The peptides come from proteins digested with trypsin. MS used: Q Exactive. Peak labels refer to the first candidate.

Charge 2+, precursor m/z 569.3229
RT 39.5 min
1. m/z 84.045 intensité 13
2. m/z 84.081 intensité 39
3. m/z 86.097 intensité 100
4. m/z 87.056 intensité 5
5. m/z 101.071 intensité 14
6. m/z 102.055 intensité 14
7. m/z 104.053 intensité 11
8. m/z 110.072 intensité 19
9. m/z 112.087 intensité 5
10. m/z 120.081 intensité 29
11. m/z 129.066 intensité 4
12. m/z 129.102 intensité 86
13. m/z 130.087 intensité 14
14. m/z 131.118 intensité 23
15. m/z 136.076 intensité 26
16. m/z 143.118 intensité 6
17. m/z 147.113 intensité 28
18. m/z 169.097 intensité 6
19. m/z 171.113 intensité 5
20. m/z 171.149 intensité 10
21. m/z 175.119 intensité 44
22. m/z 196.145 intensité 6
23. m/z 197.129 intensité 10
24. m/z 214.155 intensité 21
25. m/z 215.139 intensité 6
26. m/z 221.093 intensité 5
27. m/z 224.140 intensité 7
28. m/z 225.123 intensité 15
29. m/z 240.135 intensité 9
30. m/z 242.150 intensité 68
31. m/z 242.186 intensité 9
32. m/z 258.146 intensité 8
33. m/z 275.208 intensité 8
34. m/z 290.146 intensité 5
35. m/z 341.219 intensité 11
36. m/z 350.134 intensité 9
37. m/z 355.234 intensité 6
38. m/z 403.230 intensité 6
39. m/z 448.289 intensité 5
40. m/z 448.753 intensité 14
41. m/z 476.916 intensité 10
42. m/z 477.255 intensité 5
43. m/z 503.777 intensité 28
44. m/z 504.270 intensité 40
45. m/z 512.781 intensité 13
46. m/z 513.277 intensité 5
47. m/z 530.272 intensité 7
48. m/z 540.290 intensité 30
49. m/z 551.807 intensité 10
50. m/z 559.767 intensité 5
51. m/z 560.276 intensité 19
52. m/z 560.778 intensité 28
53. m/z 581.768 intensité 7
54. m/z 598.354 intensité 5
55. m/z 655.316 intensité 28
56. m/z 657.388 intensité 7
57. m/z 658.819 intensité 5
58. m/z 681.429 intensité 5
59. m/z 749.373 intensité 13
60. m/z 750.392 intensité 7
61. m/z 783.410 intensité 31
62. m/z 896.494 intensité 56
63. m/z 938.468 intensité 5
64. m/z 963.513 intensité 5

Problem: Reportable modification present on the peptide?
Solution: No, there is none to report.

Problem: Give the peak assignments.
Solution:
  84.05 immonium Q-17
  84.08 immonium K-17
  86.10 immonium L/I
  101.07 immonium Q
  110.07 immonium H
  112.09 immonium R-17
  175.12 y1
  214.16 a2
  224.14 b2-18
  225.12 b2-17
  242.15 b2
  242.19 internal LK
  290.15 y2
  355.23 b3
  403.23 y3
  448.75 y7^2+
  503.78 y8-18^2+
  504.27 y8-17^2+
  512.78 y8^2+
  540.29 y4
  598.35 b5
  655.32 y5
  783.41 y6
  896.49 y7

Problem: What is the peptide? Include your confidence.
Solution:
* IQLKDHIDR (confidence 0.99)

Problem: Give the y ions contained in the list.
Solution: y1, y2, y3, y4, y5, y6, y7 and y8.

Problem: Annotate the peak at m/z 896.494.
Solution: The ion observed at m/z 896.494 is y7. It represents the last 7 residues (LKDHIDR), charge 1+.

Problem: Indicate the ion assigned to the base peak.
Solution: m/z 86.097 = immonium L/I; the immonium ion of leucine or isoleucine.

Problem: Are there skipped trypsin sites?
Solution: missed=1; after K4.